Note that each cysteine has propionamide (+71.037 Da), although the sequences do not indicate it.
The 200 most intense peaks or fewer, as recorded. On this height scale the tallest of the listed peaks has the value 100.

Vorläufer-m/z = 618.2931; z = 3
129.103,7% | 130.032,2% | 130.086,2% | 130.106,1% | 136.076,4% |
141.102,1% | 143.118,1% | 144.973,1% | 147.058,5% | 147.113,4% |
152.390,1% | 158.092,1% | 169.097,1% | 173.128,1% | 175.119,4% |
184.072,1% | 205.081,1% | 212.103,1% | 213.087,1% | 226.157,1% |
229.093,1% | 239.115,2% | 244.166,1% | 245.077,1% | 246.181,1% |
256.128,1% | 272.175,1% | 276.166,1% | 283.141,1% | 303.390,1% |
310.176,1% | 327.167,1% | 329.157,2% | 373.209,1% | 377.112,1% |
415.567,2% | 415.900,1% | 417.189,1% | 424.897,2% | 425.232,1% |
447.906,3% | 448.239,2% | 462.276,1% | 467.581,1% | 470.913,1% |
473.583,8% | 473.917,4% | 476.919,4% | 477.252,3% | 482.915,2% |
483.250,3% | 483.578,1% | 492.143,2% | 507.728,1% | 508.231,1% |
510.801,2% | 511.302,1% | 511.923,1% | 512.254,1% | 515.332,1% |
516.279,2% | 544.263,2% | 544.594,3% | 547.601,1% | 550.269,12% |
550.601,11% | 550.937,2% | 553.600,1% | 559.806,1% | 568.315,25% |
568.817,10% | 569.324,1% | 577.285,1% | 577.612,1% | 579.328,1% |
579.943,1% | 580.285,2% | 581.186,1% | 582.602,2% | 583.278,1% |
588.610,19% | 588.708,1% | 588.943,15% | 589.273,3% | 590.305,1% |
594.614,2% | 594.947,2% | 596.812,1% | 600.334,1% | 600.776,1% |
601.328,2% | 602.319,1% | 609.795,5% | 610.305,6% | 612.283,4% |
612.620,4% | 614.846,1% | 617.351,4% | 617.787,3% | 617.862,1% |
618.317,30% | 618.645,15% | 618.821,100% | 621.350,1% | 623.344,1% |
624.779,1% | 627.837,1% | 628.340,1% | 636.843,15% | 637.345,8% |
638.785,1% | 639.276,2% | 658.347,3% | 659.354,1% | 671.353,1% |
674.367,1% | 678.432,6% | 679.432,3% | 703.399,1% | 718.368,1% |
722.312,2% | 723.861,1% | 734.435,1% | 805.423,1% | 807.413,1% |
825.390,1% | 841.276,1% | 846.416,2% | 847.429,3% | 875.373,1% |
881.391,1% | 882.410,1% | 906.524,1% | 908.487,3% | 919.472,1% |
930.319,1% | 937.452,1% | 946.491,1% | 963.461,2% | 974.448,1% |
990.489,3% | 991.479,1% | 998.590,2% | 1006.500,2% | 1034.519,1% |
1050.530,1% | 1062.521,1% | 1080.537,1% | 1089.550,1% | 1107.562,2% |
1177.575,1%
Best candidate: DRRPLLTAPDHCSDDA
Certainty: very likely
Other contenders: none in contention
Modifications: only the fixed ones
Molecular formula: C75H121N25O28S
Share of listed intensity explained: 17%
Bonds covered: 7 of 15
Measured neutral mass: 1851.857 Da
Order not fixed by the main ion series: D1-A8, S13-D14
Matched peaks:
mz,ion
205.081,y2
581.186,y5
930.319,y8
462.276,b8++
510.801,b9++
568.315,b10++
636.843,b11++
723.861,b12++
882.410,b15++
621.350,b5-NH3
734.435,b6-NH3
559.806,b10-NH3++
627.837,b11-H2O++
612.283,prec-H2O+++
377.112,int CSD
492.143,int CSDD
511.302,b9++ M+1
568.817,b10++ M+1
612.620,prec-H2O+++ M+1
628.340,b11-H2O++ M+1
637.345,b11++ M+1

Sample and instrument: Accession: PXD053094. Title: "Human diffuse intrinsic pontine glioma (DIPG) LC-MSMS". The sample was taken from Homo sapiens. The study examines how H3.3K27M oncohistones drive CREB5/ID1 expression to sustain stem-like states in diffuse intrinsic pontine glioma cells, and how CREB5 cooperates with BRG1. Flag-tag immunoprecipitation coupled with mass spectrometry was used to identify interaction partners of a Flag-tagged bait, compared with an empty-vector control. The proteins were cleaved with trypsin. MS/MS on Q Exactive HF, fragmentation by HCD.